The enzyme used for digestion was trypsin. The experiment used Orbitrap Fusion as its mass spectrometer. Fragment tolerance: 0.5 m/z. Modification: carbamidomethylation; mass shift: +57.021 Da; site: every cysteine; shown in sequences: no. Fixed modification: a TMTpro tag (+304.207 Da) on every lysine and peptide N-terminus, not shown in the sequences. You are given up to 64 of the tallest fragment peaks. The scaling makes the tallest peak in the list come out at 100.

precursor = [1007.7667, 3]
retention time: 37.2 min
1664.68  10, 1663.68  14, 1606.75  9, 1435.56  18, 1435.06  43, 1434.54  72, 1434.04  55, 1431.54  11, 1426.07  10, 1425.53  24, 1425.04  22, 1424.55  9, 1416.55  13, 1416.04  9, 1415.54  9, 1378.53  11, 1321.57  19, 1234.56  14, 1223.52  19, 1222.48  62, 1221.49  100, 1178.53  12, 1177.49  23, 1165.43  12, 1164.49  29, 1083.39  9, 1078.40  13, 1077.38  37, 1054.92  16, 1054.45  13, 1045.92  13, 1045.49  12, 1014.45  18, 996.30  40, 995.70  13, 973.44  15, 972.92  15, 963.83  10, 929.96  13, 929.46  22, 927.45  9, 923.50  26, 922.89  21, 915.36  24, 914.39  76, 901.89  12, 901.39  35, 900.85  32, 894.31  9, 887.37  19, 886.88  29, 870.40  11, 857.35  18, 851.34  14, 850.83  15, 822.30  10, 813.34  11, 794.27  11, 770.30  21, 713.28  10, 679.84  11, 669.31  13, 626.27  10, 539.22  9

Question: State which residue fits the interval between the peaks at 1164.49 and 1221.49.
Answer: The spacing comes out at 57.00. That corresponds to glycine (G), residue mass 57.02.

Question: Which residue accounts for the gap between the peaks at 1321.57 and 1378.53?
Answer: The spacing comes out at 56.96. That corresponds to glycine (G), residue mass 57.02.

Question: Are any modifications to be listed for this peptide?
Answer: No, none to report.

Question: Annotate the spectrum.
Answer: y5 at 539.22, y6 +S at 626.27, y7 +S at 713.28, y8 +G at 770.30, y9 +S at 857.35, y10 +G at 914.39, y11 +Y at 1077.38, y12 +S at 1164.49, y13 +G at 1221.49, y14++ +H at 679.84, y15 +G at 1415.54, y18++ +GGG at 794.27, y19++ +G at 822.30, y20++ +G at 850.83, y21++ +S at 894.31, y22++ +G at 922.89, b4 at 669.31, b6 +SG at 813.34, b7 +G at 870.40, b8 +G at 927.45, b9 +S at 1014.45, b10 +Y at 1177.49, b11 +G at 1234.56, b12 +S at 1321.57, b13 +G at 1378.53, b17 at 1606.75, b18 +G at 1663.68, b19++ +H at 901.39, b20++ +G at 929.46, b21++ +S at 972.92, b22++ +Y at 1054.92, b23++ +G at 1083.39, b31++ at 1424.55, b22-H2O++ at 1045.49, y10 iso1 at 915.36, y11 iso1 at 1078.40, y12 iso1 at 1165.43, b10 iso1 at 1178.53, y13 iso1 at 1222.48, b18 iso1 at 1664.68

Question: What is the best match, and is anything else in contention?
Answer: GSYGSGGGSYGSGGGGGGHGSYGSGSSSGGYR
Est. probability: 0.99

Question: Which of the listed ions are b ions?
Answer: b4, b6, b7, b8, b9, b10, b11, b12, b13, b17, b18, b19, b20, b21, b22, b23 and b31.